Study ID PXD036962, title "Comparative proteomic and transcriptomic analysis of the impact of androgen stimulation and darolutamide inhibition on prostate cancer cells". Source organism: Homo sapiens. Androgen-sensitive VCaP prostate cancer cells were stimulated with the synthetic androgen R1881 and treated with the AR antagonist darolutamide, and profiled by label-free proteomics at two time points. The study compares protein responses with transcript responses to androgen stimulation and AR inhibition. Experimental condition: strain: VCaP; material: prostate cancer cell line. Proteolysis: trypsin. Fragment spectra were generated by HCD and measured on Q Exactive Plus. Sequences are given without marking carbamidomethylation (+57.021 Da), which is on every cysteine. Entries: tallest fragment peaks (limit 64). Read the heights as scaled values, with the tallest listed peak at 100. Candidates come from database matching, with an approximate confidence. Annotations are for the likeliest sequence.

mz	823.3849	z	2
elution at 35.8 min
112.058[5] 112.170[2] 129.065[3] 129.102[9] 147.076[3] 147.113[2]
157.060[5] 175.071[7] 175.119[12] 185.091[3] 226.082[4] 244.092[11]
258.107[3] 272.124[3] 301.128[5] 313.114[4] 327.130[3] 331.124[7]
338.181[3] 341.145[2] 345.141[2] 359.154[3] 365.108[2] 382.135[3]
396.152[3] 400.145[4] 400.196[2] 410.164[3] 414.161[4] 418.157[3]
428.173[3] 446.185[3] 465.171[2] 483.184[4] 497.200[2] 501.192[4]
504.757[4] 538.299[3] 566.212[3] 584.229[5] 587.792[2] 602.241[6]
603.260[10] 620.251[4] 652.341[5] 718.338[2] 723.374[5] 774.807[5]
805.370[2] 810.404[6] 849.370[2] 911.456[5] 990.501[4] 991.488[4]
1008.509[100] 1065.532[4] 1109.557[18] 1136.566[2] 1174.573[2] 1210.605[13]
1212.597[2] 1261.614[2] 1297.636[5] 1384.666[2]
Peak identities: 175.119 is y1; 338.181 is y2; 538.299 is y4; 652.341 is y5; 723.374 is y6; 810.404 is y7; 911.456 is y8; 1008.509 is y9; 504.757 is y9²⁺; 1109.557 is y10; 1210.605 is y11; 1297.636 is y12; 1384.666 is y13; 175.071 is b2; 990.501 is y9-H2O; 991.488 is y9-NH3; 157.060 is b2-H2O; 244.092 is b3-H2O; 331.124 is b4-H2O; 418.157 is b5-H2O; 620.251 is b7-H2O; 147.076 is a2
Proposed sequence: SSSSSTTPTSANSLYR - very high
PTMs: none
Molecular formula: C66H108N20O29
Monoisotopic mass: 1644.7591 Da
Explained intensity: 62%
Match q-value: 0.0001
Protein match: Cingulin-like protein 1 (CGNL1, Q0VF96)
Location: 296-311
Organism: Homo sapiens
Precursor neutral mass: 1644.755 Da
Order not fixed by the main ion series: S13-L14